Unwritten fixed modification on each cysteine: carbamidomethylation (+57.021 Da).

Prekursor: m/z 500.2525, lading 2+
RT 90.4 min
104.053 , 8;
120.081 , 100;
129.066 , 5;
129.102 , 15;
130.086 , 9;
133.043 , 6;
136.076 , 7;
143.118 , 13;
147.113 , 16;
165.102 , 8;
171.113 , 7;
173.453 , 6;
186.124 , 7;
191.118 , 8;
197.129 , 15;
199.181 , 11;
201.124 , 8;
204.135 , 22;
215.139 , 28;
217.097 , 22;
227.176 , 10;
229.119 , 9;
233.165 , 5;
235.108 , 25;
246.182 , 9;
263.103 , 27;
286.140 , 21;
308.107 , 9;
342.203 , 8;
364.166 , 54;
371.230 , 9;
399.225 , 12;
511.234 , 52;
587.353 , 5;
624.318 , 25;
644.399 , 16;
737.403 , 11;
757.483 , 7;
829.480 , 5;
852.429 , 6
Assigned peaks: {"y1 +K": 147.113, "y2 +G": 204.135, "y3 +C": 364.166, "y4 +F": 511.234, "y5 +I": 624.318, "y6 +I": 737.403, "y7 +D": 852.429, "b2 +FD": 263.103, "y1-18": 129.102, "y1-17": 130.086, "y2-18": 186.124, "a2": 235.108, "int II-28": 199.181, "int DI-28": 201.124, "int II": 227.176, "int DI": 229.119, "int FC": 308.107, "int DII": 342.203, "Imm-F": 120.081, "Imm-C(cam)": 133.043}
Interpretation: FDIIFCGK, probability 0.99
Mods: only the fixed ones | Theoretical neutral mass: 998.4895 Da | Precursor error: +0.9 ppm | Bond coverage: 7 of 7 | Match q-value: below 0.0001 | Measured neutral mass: 998.490 Da | Order not shown by the fragments: none

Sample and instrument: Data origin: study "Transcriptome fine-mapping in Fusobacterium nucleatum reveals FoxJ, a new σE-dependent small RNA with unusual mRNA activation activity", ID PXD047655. Organism: Fusobacterium nucleatum subsp. nucleatum ATCC 23726. Sample details: strain: ATCC 23726; material: cells; genome: NZ_CP028109.1. Protein cleavage by trypsin. Instrument = Orbitrap Fusion; fragmentation = HCD.